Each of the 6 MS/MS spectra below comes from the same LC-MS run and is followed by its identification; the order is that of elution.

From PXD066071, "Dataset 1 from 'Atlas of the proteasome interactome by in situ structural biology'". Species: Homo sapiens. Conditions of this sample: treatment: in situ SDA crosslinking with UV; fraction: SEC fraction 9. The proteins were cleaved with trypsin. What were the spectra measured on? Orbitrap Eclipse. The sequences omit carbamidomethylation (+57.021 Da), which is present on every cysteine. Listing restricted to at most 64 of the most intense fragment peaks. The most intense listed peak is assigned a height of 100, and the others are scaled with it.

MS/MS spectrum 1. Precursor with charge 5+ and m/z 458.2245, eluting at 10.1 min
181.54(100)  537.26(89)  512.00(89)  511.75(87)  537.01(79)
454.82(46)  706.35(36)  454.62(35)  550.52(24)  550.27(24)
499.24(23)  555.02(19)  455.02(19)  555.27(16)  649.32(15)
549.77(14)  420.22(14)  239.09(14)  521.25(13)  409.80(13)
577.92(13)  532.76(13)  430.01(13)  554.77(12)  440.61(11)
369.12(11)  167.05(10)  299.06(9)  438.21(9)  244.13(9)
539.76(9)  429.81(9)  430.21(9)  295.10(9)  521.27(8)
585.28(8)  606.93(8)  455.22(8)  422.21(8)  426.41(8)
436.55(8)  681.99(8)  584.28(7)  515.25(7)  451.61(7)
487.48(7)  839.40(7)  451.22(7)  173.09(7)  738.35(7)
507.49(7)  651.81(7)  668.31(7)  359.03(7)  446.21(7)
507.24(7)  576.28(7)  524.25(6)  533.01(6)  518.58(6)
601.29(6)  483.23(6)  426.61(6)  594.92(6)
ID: AATPGRGDTPGHATPGHGGATSSAR [90%]
Modified residues: none
Theoretical neutral mass: 2286.0850 Da
Matched intensity: 29%
Bond coverage: 12 of 24
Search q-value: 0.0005
Protein: Splicing factor 3B subunit 1 (SF3B1, O75533)
Location: 265-289
Taxon: Homo sapiens
Precursor neutral mass: 2286.086 Da
Residues whose order the peaks leave open: P4-D8, T9-P10, G11-H12, P15-G16, G19-A20, S22-R25
Peak annotations: y4 (420.22), y5 (521.27), y7 (649.32), y8 (706.35), y9^2 (422.21), y11^2 (499.24), y12^2 (549.77), y13^2 (585.28), y15^3 (455.22), y17^3 (521.25), y22^3 (681.99), y23^5 (429.81), b3 (244.13), y13-H2O^2 (576.28), b19-H2O^2 (839.40), p-H2O^5 (454.62), p-NH3^5 (454.82), int. PGRGD (483.23), int. PGRGDT (584.28), y23^5+i (430.01), y23^5+2i (430.21), p-NH3^5+i (455.02)

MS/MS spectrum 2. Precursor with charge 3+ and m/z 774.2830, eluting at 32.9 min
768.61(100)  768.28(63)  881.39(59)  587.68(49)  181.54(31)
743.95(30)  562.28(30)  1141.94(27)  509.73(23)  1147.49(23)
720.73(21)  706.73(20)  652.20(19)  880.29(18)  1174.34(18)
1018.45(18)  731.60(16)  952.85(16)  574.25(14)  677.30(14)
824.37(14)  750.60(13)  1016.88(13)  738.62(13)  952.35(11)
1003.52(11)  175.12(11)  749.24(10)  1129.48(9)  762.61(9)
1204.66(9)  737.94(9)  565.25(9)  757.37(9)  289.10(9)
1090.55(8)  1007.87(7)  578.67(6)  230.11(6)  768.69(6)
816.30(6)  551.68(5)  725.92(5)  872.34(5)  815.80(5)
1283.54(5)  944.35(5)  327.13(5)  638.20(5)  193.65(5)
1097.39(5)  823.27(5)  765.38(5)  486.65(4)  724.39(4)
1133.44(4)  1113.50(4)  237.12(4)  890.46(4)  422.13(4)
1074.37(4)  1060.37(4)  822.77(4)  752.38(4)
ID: AGCECLNESDEHGFDNCLR with a calcium ion in place of two protons (+37.947 Da) (unlocalised) [90%]
Protein: Thioredoxin-like protein 1 (TXNL1, O43396)
Location: 133-151
Taxon: Homo sapiens
Precursor neutral mass: 2319.827 Da
Peak annotations: y1 (175.12), y4 (562.28), y5 (677.30), y6 (824.37), y7 (881.39), y8 (1018.45), y8^2 (509.73), y9 (1147.49), y9^2 (574.25), y13^2 (815.80), y14^2 (872.34), y15^2 (952.35), y16^2 (1016.88), y17^3 (731.60), y18^3 (750.60), b3 (289.10), b10 (1174.34), b12^2 (720.73), b13^2 (749.24), b14^2 (822.77), b15^2 (880.29), y9-H2O (1129.48), y9-H2O^2 (565.25), y16-H2O^2 (1007.87), p-H2O^3 (768.28), p-NH3^3 (768.61), y13^2+i (816.30), b14^2+i (823.27), y15^2+i (952.85)

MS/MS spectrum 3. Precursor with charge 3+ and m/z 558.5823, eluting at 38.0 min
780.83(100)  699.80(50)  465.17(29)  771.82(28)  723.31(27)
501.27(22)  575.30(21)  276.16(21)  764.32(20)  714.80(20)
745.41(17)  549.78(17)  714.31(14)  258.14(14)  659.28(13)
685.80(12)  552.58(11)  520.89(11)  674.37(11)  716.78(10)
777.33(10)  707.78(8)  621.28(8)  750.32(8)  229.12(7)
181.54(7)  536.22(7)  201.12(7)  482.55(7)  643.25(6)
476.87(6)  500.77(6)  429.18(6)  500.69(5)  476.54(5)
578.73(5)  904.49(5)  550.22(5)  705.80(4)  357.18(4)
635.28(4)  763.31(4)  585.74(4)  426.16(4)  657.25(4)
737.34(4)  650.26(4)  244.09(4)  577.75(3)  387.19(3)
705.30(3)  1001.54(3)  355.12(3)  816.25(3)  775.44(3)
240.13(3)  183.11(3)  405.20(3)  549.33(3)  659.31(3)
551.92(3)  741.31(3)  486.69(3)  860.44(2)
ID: IDQYQGADAVGLEEK and a calcium ion in place of two protons (+37.947 Da), position not fixed by the fragments [90%]
Protein: Thioredoxin-like protein 1 (TXNL1, O43396)
Location: 88-102
Taxon: Homo sapiens
Precursor neutral mass: 1672.725 Da
Peak annotations: y2 (276.16), y3 (405.20), y5 (575.30), y6 (674.37), y7 (745.41), y11^2 (577.75), y12^2 (659.28), y13^2 (723.31), y13^3 (482.55), y14^2 (780.83), y14^3 (520.89), b2 (229.12), b3 (357.18), y2-H2O (258.14), y3-H2O (387.19), y13-H2O^2 (714.31), y13-NH3^2 (714.80), y14-H2O^2 (771.82), a2 (201.12), p-H2O^3 (552.58), int. DQ (244.09)

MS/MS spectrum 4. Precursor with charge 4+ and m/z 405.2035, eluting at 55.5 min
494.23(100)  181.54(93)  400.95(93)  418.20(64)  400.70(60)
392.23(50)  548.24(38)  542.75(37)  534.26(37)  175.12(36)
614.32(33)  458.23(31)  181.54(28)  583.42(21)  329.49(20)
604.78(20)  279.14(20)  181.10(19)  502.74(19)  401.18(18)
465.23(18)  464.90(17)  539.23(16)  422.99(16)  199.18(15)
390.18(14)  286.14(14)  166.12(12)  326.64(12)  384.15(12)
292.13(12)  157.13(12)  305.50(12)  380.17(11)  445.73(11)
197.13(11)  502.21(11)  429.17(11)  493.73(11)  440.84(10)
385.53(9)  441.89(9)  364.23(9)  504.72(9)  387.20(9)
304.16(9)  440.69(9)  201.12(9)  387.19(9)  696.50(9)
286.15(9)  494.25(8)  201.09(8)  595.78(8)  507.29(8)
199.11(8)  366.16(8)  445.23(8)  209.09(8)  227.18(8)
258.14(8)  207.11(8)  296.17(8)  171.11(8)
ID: QPAIISQLDPVNER plus a calcium ion in place of two protons (+37.947 Da), site not determined [90%]
Protein: ATP-dependent RNA helicase A (DHX9, Q08211)
Location: 1117-1130
Taxon: Homo sapiens
Precursor neutral mass: 1616.785 Da
Peak annotations: y1 (175.12), y2 (304.16), y3 (418.20), y5 (614.32), y6^2 (384.15), y7^2 (440.69), y8^2 (504.72), y9^2 (548.24), y10^2 (604.78), y2-H2O (286.15), y3-NH3 (401.18), y9-H2O^2 (539.23), y10-H2O^2 (595.78), b2-NH3 (209.09), b3-H2O (279.14), b4-H2O (392.23), p-H2O^4 (400.70), p-H2O^4+i (400.95)

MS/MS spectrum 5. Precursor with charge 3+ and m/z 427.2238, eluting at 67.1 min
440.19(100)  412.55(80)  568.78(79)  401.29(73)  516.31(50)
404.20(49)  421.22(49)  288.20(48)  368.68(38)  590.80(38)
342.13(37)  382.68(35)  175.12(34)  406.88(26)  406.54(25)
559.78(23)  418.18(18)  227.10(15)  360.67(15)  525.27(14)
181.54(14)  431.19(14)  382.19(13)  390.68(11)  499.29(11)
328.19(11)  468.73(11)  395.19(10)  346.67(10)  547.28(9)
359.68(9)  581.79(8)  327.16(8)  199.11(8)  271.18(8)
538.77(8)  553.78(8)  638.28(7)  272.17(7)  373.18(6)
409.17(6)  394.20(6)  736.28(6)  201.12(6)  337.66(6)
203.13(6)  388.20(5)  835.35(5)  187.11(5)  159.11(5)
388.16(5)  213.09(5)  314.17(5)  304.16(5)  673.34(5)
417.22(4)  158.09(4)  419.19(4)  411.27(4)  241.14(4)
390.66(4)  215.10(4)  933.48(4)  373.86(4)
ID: VSIVTPEDILR, carrying a calcium ion in place of two protons (+37.947 Da) at an undetermined site [90%]
Protein: Ubiquitin carboxyl-terminal hydrolase 14 (USP14, P54578)
Location: 455-465
Taxon: Homo sapiens
Precursor neutral mass: 1278.650 Da
Peak annotations: y1 (175.12), y2 (288.20), y3 (401.29), y4 (516.31), y6^2 (390.68), y9^2 (547.28), y10^2 (590.80), y10^3 (394.20), b2 (187.11), y1-NH3 (158.09), y2-NH3 (271.18), y4-NH3 (499.29), y9-NH3^2 (538.77), y10-H2O^2 (581.79), a2 (159.11), p-H2O^3 (421.22)

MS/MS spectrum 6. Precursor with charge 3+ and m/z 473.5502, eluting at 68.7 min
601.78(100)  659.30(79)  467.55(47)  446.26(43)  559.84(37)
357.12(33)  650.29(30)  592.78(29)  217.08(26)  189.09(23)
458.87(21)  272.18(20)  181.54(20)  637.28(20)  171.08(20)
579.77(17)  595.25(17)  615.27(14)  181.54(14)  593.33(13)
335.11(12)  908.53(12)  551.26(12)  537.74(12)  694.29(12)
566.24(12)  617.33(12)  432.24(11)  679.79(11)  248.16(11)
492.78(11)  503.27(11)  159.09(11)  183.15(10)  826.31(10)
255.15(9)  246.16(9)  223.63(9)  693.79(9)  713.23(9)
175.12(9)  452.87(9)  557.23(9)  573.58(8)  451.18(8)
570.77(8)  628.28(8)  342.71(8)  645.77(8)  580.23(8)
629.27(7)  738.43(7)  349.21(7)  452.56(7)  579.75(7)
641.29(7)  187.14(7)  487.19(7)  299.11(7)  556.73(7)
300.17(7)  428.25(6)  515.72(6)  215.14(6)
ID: TDTLEDLFPTTK plus a calcium ion in place of two protons (+37.947 Da), site not determined [90%]
Protein: X-ray repair cross-complementing protein 5 (XRCC5, P13010)
Location: 470-481
Taxon: Homo sapiens
Precursor neutral mass: 1417.629 Da
Peak annotations: y2 (248.16), y3 (349.21), y4 (446.26), y4^2 (223.63), y5 (593.33), y9^2 (551.26), y10^2 (601.78), y11^2 (659.30), b2 (217.08), b6 (713.23), b7 (826.31), y4-H2O (428.25), y10-H2O^2 (592.78), y11-H2O^2 (650.29), a2 (189.09), p-H2O^3 (467.55), int. TL-CO (187.14), int. TL (215.14)